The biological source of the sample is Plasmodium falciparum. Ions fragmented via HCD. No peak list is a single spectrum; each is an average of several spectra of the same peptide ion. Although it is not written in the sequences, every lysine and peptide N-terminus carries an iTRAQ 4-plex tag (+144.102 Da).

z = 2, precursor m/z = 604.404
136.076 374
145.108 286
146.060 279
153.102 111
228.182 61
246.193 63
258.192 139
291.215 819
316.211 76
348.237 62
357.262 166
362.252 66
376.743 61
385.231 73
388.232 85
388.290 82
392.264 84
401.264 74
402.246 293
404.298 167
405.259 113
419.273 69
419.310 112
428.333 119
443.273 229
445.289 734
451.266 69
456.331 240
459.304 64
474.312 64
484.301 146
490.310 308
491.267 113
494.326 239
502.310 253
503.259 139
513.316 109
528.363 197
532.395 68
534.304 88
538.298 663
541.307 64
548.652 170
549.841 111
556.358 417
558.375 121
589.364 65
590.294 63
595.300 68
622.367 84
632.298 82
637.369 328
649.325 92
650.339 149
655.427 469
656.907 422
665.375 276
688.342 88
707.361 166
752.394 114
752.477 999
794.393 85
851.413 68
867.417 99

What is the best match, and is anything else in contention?
IVVPPLPGK
Confidence: very high, 99%

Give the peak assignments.
* 145.108 = tag ion
* 258.192 = b1
* 291.215 = y1
* 348.237 = y2
* 357.262 = b2
* 376.743 = y6²⁺
* 428.333 = a3
* 445.289 = y3
* 456.331 = b3
* 558.375 = y4
* 655.427 = y5
* 752.477 = y6

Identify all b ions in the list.
b1, b2 and b3.

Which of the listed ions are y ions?
y1, y2, y3, y4, y5 and y6.